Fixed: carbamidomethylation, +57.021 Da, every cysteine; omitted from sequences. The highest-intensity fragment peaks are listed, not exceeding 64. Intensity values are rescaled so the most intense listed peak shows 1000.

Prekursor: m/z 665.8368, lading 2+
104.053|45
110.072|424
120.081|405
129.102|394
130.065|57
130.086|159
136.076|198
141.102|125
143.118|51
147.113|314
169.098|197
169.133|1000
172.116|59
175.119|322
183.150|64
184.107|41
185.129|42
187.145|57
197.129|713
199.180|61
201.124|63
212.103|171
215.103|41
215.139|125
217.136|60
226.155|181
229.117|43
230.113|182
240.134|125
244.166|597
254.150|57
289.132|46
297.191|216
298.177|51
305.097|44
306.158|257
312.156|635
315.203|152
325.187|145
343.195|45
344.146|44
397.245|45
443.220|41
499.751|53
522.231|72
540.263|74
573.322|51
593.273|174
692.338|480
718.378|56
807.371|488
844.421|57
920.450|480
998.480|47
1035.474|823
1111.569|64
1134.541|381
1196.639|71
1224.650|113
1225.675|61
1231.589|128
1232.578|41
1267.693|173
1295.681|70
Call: VPVDIDVASEMR (0.99)
Chemical formula: C56H95N15O20S
Theoretical neutral mass: 1329.6599 Da
Precursor mass error: -0.6 ppm
Share of listed intensity explained: 52%
Bonds covered: 10 of 11
Protein: Glutamine--fructose-6-phosphate aminotransferase [isomerizing] (glmS, N0BAZ5)
Marked peaks: a2+ = 169.133; y9+ = 1035.474; b2+ = 197.129; PVD internal = 312.156; y7+ = 807.371; y6+ = 692.338; y8+ = 920.450; y10+ = 1134.541; y1+ = 175.119; y2+ = 306.158; y5+ = 593.273; y11+ = 1231.589; PVDID internal = 540.263; y4+ = 522.231; DI-CO internal = 201.124; y2-NH3+ = 289.132; Imm-M = 104.053; DID internal = 344.146; DI internal = 229.117; VD internal = 215.103

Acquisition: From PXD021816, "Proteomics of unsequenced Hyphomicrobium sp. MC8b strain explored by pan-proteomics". Sample origin: Hyphomicrobium sp. MC8b. The sample: strain: MC8b; material: cells; medium: mineral minimal medium; time: exponential phase; genome: PRJEB40967. The sample was digested using trypsin. What were the spectra measured on? Q Exactive HF.